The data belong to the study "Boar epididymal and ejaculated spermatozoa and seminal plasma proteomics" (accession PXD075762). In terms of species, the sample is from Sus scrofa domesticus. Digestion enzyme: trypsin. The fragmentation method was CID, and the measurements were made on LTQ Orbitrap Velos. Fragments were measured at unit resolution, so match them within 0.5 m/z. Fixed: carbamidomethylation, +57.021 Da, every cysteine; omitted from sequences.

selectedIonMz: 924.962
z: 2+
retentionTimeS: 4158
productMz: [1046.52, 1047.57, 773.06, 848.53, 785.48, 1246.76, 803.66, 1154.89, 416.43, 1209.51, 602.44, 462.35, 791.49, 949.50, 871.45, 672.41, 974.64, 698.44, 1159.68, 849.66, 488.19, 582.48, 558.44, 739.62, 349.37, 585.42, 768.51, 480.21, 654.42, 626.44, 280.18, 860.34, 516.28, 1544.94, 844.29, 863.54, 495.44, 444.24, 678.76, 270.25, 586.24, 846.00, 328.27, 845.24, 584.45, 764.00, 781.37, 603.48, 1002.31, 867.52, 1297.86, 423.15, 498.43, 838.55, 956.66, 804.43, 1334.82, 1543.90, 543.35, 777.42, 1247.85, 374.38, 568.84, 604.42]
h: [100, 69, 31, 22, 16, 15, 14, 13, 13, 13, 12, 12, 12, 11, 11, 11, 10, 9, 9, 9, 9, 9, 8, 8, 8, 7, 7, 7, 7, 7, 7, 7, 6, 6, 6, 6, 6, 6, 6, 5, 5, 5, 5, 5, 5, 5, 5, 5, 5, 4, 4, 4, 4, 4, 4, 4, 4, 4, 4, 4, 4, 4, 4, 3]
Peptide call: SAFPLSSLPTGPYDSPGR (near certain, 99%)
PTMs: none; Formula: C83H125N21O27; Matched intensity: 51%; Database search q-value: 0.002; Protein match: Uncharacterized protein (A0A8D1L8S2); Neutral mass: 1847.909 Da; Specificity: one end was not made by the enzyme; Order not shown by the fragments: S1-A2, P4-L5, P12-D14, S15-R18
Peak assignments: y4 416.43, b5-H2O 498.43, b5 516.28, b6-H2O 585.42, b7-H2O 672.41, b8-H2O 785.48, y7 791.49, b8 803.66, y16^2 846.00, y8 848.53, y8 iso1 849.66, y9 949.50, y10 1046.52, y10 iso1 1047.57, y11 1159.68, y12 1246.76, y12 iso1 1247.85, y15 1543.90